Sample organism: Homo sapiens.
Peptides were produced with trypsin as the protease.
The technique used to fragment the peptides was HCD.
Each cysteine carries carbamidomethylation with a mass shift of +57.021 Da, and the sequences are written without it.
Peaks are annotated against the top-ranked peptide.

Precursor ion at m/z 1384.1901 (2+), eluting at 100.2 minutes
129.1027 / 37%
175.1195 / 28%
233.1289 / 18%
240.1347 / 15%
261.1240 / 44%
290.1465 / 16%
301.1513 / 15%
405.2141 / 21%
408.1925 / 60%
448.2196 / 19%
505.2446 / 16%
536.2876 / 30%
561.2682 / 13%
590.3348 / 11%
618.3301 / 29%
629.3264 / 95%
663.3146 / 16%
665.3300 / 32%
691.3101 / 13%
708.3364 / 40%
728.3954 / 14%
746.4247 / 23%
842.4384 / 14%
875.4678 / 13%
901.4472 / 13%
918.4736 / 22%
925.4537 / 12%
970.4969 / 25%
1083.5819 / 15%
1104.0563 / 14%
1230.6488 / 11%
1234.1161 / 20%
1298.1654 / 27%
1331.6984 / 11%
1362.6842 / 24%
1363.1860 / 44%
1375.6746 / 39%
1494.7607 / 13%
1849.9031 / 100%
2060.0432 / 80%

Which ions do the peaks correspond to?
y(1) = 175.1195 | y(2) = 290.1465 | y(5) = 629.3264 | y(6) = 728.3954 | y(7) = 842.4384 | y(8) = 970.4969 | y(9) = 1083.5819 | y(10) = 1230.6488 | y(11) = 1331.6984 | y(12) = 1494.7607 | y(15) = 1849.9031 | y(15)^2+ = 925.4537 | y(17) = 2060.0432 | y(18)^2+ = 1104.0563 | y(20)^2+ = 1234.1161 | y(21)^2+ = 1298.1654 | b(2) = 301.1513 | b(4) = 561.2682 | b(5) = 708.3364 | b(7) = 918.4736 | b(5)-NH3 = 691.3101 | b(7)-NH3 = 901.4472 | precursor-NH3^2+ = 1375.6746 | PY-CO internal = 233.1289 | PY internal = 261.1240 | PYF internal = 408.1925 | PYFP internal = 505.2446 | KPYF internal = 536.2876 | PYFPI internal = 618.3301

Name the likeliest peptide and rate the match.
1. (carb)-EKPYFPIPEEYTFIQNVPLEDR (99%)

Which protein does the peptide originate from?
Heterogeneous nuclear ribonucleoprotein U (HNRNPU, Q00839), residues 463 to 484.